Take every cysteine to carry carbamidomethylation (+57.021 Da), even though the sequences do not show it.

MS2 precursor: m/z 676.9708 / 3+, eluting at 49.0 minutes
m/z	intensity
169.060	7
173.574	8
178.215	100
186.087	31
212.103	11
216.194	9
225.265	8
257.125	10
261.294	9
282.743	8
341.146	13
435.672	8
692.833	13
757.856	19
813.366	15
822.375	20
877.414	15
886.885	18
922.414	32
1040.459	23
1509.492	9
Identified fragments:
877.414	y7+
1040.459	y8+ +Y
757.856	y11++ +MTK(gg)
822.375	y12++ +E
886.885	y13++ +E
922.414	y14++ +A
186.087	b2+ +AN
257.125	b3+ +A
813.366	y12-H2O++
169.060	b2-NH3+
Peptide: ANAEEMTK(gg)YHSDDYIK (high)
Cleavages seen: 6 of 15 | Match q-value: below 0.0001 | Source protein: Histone deacetylase 1 (HDAC1, Q13547) | Residues: 59-74 | Order taken from the database: A1-N2, M6-K8, H10-K16

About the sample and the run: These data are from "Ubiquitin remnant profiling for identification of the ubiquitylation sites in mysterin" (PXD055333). The sample material stems from Homo sapiens. The proteins underwent trypsin digestion. Which instrument and fragmentation? Orbitrap Fusion Lumos and HCD.